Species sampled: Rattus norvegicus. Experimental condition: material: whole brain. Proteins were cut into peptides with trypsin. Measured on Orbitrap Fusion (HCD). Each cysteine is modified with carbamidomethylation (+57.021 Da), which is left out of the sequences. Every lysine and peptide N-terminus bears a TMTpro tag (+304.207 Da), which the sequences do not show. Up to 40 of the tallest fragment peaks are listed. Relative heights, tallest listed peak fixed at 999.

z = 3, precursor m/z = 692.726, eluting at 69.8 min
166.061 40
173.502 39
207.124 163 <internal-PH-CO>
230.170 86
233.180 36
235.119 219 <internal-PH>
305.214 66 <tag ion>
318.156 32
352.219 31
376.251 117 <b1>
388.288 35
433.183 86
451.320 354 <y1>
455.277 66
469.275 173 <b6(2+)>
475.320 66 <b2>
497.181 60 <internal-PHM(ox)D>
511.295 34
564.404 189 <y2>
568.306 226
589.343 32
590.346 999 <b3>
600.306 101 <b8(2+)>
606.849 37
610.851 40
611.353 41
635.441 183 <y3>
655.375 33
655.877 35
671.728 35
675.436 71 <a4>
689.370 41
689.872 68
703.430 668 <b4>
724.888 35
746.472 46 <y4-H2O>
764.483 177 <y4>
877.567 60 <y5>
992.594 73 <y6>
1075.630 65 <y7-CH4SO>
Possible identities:
#1 AVDIPHM(ox)DIEALK	confident
PTMs: oxidation on M7 | Molecular formula: C80[13C]14H156N18[15N]4O27S | Theoretical neutral mass: 2075.1582 Da | Share of listed intensity explained: 78% | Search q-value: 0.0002 | Neutral mass: 2075.156 Da | Order not shown by the fragments: P5-H6